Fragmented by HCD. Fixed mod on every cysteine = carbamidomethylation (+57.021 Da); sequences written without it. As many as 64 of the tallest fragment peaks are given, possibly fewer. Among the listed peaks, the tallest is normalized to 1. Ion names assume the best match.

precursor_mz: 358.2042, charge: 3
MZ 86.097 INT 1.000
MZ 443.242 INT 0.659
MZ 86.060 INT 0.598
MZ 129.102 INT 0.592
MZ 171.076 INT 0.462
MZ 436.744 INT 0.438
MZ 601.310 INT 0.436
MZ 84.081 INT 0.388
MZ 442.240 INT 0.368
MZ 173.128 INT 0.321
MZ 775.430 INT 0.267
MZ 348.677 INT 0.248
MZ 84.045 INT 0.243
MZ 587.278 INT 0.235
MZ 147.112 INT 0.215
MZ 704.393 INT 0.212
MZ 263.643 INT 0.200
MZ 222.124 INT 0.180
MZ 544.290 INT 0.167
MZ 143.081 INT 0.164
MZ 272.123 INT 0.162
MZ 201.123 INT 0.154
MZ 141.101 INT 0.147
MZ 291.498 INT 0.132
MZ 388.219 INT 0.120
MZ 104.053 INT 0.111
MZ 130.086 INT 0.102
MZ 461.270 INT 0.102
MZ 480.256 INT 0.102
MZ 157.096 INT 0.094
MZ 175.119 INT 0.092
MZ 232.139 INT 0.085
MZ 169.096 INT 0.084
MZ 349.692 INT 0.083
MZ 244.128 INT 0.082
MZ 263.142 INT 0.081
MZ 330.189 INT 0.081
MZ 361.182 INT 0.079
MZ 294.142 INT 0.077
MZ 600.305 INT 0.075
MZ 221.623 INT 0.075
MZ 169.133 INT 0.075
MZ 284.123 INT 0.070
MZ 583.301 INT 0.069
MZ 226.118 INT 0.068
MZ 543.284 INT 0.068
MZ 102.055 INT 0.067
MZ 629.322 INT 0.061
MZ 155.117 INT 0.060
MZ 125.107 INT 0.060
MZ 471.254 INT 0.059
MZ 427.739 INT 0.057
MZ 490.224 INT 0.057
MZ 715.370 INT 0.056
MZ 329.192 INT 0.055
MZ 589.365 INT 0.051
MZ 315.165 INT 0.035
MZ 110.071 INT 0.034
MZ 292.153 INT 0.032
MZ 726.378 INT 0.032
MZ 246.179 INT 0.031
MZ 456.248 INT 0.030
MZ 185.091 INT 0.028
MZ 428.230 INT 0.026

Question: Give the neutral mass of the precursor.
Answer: 1071.591 Da. Working: subtract the proton mass 1.00728 from the m/z, then multiply by 3.

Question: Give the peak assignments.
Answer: 147.112 [y1], 246.179 [y2], 461.270 [y4], 589.365 [y5], 704.393 [y6], 775.430 [y7], 388.219 [y7²⁺], 436.744 [y8²⁺], 291.498 [y8³⁺], 480.256 [y9²⁺], 201.123 [b2], 129.102 [y1-H2O], 130.086 [y1-NH3], 427.739 [y8-H2O²⁺], 428.230 [y8-NH3²⁺], 471.254 [y9-H2O²⁺], 348.677 [b7-NH3²⁺], 173.128 [a2], 284.123 [PAD internal], 315.165 [ADK internal], 84.081 [imm. K-NH3], 86.097 [imm. L/I]

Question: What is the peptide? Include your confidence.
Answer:
1) LSPADKTNVK [99%]